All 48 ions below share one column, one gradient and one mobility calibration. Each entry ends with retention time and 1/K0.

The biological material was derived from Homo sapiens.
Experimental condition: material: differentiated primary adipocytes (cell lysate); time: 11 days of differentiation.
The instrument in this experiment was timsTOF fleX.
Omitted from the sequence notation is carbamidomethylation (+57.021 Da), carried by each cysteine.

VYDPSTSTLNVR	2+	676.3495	19.4	0.952
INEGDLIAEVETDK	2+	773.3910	46.7	1.004
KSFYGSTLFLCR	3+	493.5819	40.5	0.792
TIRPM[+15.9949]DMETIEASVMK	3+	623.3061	41.8	0.877
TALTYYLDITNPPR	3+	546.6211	55.6	0.835
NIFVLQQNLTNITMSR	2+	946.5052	63.7	1.141
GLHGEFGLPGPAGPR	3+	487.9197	28.6	0.772
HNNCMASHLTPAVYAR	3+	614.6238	13.6	0.917
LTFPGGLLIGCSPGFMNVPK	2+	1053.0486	77.9	1.181
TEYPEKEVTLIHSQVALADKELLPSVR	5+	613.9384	53.5	0.879
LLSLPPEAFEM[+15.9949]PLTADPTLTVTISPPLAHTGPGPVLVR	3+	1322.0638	78.3	1.177
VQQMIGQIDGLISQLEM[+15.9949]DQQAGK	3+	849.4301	79.4	1.026
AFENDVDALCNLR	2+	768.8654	43.8	1.005
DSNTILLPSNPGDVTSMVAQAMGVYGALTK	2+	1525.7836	80.6	1.445
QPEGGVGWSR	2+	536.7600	9.1	0.828
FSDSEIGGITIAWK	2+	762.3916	56.3	0.991
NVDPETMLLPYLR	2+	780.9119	72.5	0.980
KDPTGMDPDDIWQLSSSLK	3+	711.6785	57.8	0.868
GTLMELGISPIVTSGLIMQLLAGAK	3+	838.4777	81.3	1.069
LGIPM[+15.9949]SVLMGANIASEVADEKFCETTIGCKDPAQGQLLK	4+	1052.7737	76.8	1.113
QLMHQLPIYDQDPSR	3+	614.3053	29.7	0.812
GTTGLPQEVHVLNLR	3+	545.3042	37.0	0.841
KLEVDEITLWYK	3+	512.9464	51.7	0.804
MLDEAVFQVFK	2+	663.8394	63.9	0.920
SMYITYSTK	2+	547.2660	19.5	0.870
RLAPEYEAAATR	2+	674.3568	7.4	0.949
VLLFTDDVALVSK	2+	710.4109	57.9	0.997
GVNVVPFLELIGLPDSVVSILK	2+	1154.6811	81.3	1.270
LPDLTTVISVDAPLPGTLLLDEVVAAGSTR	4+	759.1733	80.8	1.035
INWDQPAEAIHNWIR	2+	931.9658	61.1	1.097
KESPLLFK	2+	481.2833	17.3	0.815
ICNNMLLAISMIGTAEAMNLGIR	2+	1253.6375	80.8	1.314
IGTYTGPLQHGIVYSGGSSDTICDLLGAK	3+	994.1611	58.0	1.014
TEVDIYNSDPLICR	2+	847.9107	42.1	1.047
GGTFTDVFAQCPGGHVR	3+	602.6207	33.1	0.797
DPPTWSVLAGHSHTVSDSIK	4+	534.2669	34.3	0.825
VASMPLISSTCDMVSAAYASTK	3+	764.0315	66.6	0.964
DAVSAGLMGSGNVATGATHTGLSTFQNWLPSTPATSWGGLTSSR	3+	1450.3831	77.3	1.184
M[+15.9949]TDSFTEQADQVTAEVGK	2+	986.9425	35.5	1.114
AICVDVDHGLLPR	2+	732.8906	34.9	1.034
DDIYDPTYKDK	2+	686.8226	9.8	0.966
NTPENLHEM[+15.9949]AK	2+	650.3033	4.5	0.894
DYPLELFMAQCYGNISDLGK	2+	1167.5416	79.8	1.245
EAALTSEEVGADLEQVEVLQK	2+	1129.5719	56.4	1.209
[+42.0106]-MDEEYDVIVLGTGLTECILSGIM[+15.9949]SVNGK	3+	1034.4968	83.1	1.213
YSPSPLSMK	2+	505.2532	18.5	0.825
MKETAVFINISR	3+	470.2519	31.2	0.792
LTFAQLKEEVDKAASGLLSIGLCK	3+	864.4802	79.7	1.114